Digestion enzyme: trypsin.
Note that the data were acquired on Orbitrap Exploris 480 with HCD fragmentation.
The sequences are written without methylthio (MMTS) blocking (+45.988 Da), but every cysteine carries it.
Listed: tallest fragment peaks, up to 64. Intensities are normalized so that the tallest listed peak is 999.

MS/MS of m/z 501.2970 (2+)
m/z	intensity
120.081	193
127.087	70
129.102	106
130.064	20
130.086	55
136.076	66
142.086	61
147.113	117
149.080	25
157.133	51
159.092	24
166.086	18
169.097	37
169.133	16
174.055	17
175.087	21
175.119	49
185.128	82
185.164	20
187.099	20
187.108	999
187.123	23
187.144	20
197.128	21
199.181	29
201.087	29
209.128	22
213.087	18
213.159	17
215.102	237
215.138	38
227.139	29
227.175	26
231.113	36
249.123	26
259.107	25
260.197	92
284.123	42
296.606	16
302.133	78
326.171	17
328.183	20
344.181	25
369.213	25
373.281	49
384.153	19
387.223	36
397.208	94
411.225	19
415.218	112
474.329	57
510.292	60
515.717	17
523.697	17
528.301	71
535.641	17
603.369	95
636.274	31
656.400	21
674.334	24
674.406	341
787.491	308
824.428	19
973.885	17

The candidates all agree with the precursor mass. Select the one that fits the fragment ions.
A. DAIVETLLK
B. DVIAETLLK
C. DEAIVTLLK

DVIAETLLK, candidate B.

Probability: 99%
Fragment matches: 129.102 is y1-H2O, 130.086 is y1-NH3, 147.113 is y1, 157.133 is int(IA-CO), 185.128 is int(IA), 185.164 is int(VI-CO), 187.108 is a2, 187.144 is int(TL-CO), 197.128 is int(TL-H2O), 199.181 is int(LL-CO), 201.087 is int(AE), 213.159 is int(VI), 215.102 is b2, 215.138 is int(TL), 227.175 is int(LL), 260.197 is y2, 284.123 is int(AET-H2O), 302.133 is int(AET), 326.171 is int(ETL-H2O), 328.183 is b3, 344.181 is int(ETL), 373.281 is y3, 415.218 is int(IAET), 474.329 is y4, 603.369 is y5, 656.400 is y6-H2O, 674.406 is y6, 787.491 is y7